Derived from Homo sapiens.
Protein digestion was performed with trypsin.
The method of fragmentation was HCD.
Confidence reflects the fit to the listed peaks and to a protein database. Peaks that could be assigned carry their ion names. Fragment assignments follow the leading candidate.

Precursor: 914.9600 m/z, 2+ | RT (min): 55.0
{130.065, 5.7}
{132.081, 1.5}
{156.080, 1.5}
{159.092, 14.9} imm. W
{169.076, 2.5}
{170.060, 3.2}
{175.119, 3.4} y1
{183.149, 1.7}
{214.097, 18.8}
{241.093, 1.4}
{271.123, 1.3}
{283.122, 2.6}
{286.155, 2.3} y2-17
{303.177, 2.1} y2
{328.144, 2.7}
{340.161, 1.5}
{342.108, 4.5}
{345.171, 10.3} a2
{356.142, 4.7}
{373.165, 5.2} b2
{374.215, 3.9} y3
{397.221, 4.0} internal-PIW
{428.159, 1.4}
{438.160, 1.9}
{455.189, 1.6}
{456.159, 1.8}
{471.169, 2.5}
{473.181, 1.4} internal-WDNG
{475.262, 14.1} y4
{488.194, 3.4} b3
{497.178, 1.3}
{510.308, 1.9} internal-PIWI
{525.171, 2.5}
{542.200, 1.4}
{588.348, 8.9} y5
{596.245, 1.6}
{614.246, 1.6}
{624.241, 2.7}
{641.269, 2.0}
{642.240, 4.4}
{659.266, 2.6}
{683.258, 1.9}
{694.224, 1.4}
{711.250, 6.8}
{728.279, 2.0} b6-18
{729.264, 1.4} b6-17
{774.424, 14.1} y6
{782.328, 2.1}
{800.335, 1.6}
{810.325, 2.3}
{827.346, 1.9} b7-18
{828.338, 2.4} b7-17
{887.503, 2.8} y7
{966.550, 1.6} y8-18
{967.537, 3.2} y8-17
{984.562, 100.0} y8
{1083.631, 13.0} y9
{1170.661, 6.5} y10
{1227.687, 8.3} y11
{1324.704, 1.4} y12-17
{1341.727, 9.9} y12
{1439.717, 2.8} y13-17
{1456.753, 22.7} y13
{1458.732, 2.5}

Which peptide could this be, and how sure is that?
WWDNGSVPIWITAQR (prob. 99%)

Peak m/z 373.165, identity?
m/z 373.165 is identified as b2, representing the first 2 residues (WW), charge 1+.

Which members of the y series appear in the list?
y1, y2, y3, y4, y5, y6, y7, y8, y9, y10, y11, y12 and y13.